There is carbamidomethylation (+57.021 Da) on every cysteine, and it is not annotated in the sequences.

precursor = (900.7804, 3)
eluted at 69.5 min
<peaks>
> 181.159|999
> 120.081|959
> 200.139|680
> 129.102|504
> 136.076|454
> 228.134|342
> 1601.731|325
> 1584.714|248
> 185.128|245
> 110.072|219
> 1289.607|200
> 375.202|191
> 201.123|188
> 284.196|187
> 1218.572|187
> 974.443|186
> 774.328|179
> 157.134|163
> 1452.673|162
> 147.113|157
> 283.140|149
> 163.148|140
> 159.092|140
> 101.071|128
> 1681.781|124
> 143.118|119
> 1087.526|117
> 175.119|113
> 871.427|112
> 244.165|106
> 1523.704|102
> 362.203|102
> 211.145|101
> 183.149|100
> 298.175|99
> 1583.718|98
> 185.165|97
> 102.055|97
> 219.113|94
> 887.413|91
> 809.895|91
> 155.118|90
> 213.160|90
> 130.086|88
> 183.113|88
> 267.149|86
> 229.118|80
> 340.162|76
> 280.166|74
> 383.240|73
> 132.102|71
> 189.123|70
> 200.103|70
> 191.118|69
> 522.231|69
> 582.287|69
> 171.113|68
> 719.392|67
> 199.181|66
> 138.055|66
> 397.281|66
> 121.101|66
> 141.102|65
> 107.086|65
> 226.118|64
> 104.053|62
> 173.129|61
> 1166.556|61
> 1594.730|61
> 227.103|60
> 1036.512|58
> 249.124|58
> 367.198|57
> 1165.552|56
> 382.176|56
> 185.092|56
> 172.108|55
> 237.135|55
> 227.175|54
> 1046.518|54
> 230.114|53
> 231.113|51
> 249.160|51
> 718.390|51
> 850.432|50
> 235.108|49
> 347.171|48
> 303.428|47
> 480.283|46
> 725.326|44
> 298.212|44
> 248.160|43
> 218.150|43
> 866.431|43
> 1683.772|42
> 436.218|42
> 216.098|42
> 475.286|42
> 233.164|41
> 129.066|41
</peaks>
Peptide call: NIFFSPLSISAAYAMLSLGACSHSR - near certain, 99%
Mods: only the fixed ones
Formula: C120H186N32O35S2
Calculated mass: 2699.3200 Da
Mass error: -0.2 ppm
Bonds covered: 14 of 24
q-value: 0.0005
Protein match: Kallistatin (SERPINA4, P29622)
Taxon: Homo sapiens
Residues the ladder does not order: N1-I2, F4-S5, P6-I9, G19-S24
Assigned peaks:
104.053 M immonium
110.072 H immonium
120.081 F immonium
136.076 Y immonium
175.119 y1
200.139 a2
228.134 b2
230.114 SAA internal
235.108 y4-17^2
280.166 SPL-18 internal
298.175 SPL internal
375.202 b3
382.176 FFS internal
774.328 y7
887.413 y8
974.443 y9
1046.518 y20^2
1087.526 y10
1218.572 y11
1289.607 y12
1452.673 y13
1523.704 y14
1594.730 y15
1681.781 y16

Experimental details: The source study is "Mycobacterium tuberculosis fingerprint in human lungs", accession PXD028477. The study covers Homo sapiens and Mycobacterium tuberculosis H37Rv. Proteins were subjected to digestion with trypsin. Measured on Q Exactive HF-X.